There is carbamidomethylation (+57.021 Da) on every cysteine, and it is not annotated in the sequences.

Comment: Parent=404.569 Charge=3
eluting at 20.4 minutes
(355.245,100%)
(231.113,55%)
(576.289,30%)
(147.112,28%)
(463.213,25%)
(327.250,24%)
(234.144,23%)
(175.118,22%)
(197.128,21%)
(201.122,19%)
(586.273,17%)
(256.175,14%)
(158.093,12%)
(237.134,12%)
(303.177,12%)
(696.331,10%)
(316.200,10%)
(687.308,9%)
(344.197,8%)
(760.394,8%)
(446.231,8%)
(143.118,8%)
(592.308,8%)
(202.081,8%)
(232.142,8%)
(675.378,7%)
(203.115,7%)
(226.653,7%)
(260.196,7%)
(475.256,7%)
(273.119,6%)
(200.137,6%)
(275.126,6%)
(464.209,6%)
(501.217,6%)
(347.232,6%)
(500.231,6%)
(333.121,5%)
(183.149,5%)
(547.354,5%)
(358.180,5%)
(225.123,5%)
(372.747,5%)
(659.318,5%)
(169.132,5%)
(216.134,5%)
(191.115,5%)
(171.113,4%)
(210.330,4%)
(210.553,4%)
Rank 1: RVVPPASNMLK
Estimated confidence: 99%
Runners-up: nothing close
Elemental formula: C53H94N16O14S
Intensity explained: 32%
Backbone bonds with an ion: 6 of 10
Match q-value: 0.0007
From protein: Cysteine-rich secretory protein 1 (CRISP1, P54107)
Location: 54-64
Protein's organism: Homo sapiens
Order not shown by the fragments: R1-V2, P5-A6, S7-M9
Marked peaks:
- y1, 147.112
- b4^2, 226.653
- b2, 256.175
- y2, 260.196
- internal ASN, 273.119
- a3, 327.250
- internal SNM, 333.121
- b3, 355.245
- y5, 592.308
- y7, 760.394

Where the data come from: Taxon: Homo sapiens. The study compares the proteome of whole ejaculate with the proteomes of seminal plasma and spermatozoa separated from the same ejaculate. The aim is to judge whether ejaculate can serve as a simple specimen for protein markers of male fertility. Semen came from three healthy normozoospermic fertile donors; each fraction was measured by label-free shotgun proteomics with technical replicate injections. Recorded for this sample: material: seminal plasma; clinical group: healthy normozoospermic fertile. Proteolytic enzyme: trypsin. Which instrument? Q Exactive HF.